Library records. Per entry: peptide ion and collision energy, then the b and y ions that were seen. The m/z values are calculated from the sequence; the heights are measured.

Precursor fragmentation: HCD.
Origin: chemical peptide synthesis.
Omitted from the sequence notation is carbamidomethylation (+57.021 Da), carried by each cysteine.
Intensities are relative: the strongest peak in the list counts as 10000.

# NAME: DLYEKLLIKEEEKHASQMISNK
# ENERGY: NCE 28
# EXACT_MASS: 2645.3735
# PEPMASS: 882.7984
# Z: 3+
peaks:
147.113 → 4167 y1
229.118 → 6665 b2
261.156 → 5835 y2
348.188 → 10000 y3
392.182 → 5835 b3
461.272 → 2500 y4
508.253 → 8335 y9 2+
521.224 → 3333 b4
572.301 → 2500 y10 2+
592.312 → 1666 y5
636.822 → 2500 y11 2+
649.319 → 1666 b5
701.343 → 833 y12 2+
720.371 → 833 y6
752.401 → 3333 b12 2+
762.403 → 5835 b6
765.865 → 1666 y13 2+
807.403 → 8335 y7
816.448 → 7500 b13 2+
829.912 → 6665 y14 2+
875.487 → 5835 b7
878.440 → 7500 y8
884.978 → 2500 b14 2+
886.454 → 6665 y15 2+
920.496 → 4167 b15 2+
942.996 → 8335 y16 2+
964.012 → 833 b16 2+
988.571 → 3333 b8
999.538 → 10000 y17 2+
1015.499 → 7500 y9
1028.042 → 2500 b17 2+
1063.586 → 6665 y18 2+
1093.562 → 3333 b18 2+
1128.107 → 5000 y19 2+
1143.594 → 1666 y10
1150.104 → 4167 b19 2+
1193.620 → 2500 b20 2+
1209.639 → 3333 y20 2+
1250.641 → 1666 b21 2+
END

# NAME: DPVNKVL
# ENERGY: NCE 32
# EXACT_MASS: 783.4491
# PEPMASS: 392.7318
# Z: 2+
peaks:
132.102 → 10000 y1
213.087 → 5400 b2
231.170 → 1100 y2
312.155 → 1801 b3
335.218 → 6401 y6 2+
359.265 → 2700 y3
426.198 → 2000 b4
473.308 → 2900 y4
554.293 → 1000 b5
572.377 → 2700 y5
653.362 → 1700 b6
END

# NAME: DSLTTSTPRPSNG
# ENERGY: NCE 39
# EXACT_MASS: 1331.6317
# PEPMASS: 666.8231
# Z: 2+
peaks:
190.082 → 400 y2
203.066 → 3201 b2
277.114 → 600 y3
316.150 → 1200 b3
374.167 → 4099 y4
417.198 → 1400 b4
530.268 → 900 y5
609.310 → 500 y12 2+
627.321 → 10000 y6
728.369 → 3799 y7
815.401 → 8501 y8
916.448 → 8701 y9
1017.496 → 6699 y10
END

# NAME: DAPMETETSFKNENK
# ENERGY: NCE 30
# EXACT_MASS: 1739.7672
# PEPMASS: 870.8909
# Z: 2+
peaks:
147.113 → 400 y1
187.071 → 300 b2
261.156 → 900 y2
284.124 → 1200 b3
390.198 → 200 y3
415.165 → 400 b4
504.241 → 800 y4
544.207 → 400 b5
599.291 → 100 y10 2+
632.336 → 700 y5
645.255 → 200 b6
663.812 → 600 y11 2+
729.332 → 600 y12 2+
774.297 → 100 b7
777.859 → 10000 y13 2+
779.405 → 500 y6
813.377 → 1100 y14 2+
866.437 → 800 y7
967.484 → 1300 y8
1096.527 → 900 y9
1197.575 → 1600 y10
1326.617 → 800 y11
1457.658 → 300 y12
END

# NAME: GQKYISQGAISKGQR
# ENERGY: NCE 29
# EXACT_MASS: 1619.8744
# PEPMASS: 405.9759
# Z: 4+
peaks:
175.119 → 1000 y1
186.087 → 1700 b2
244.651 → 800 y4 2+
288.167 → 3201 y5 2+
303.178 → 400 y2
314.182 → 1000 b3
315.514 → 100 y9 3+
339.184 → 700 b6 2+
344.525 → 200 y10 3+
344.709 → 3301 y6 2+
360.199 → 4800 y3
380.227 → 1700 y7 2+
408.738 → 10000 y8 2+
472.767 → 1400 y9 2+
477.246 → 3301 b4
479.272 → 1400 y13 3+
488.294 → 2600 y4
516.283 → 4099 y10 2+
572.825 → 700 y11 2+
575.326 → 6499 y5
590.330 → 800 b5
654.357 → 500 y12 2+
677.362 → 400 b6
688.410 → 1400 y6
759.447 → 300 y7
816.469 → 1300 y8
1031.559 → 100 y10
END

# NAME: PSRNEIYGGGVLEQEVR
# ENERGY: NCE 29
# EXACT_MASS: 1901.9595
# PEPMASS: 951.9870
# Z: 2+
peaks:
175.119 → 7500 y1
274.187 → 10000 y2
341.193 → 2500 b3
531.289 → 5000 y4
584.279 → 2500 b5
697.363 → 2500 b6
859.945 → 2500 y15 2+
860.426 → 2500 b7
1043.548 → 5000 y10
1206.611 → 5000 y11
1319.695 → 5000 y12
1372.686 → 5000 b13
1562.781 → 5000 y14
1629.787 → 7500 b15
END

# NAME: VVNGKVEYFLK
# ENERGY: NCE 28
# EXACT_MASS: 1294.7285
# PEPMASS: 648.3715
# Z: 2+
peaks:
147.113 → 3501 y1
199.144 → 4099 b2
260.197 → 2300 y2
313.187 → 1000 b3
407.265 → 1000 y3
445.243 → 400 b8 2+
463.771 → 400 y7 2+
492.282 → 700 y8 2+
498.303 → 600 b5
549.303 → 10000 y9 2+
570.329 → 1400 y4
597.372 → 600 b6
598.837 → 5200 y10 2+
699.371 → 2100 y5
726.414 → 1000 b7
798.440 → 4700 y6
889.478 → 1500 b8
926.535 → 1200 y7
983.556 → 4399 y8
1036.546 → 2300 b9
1097.599 → 9902 y9
1149.630 → 1400 b10
1196.667 → 400 y10
END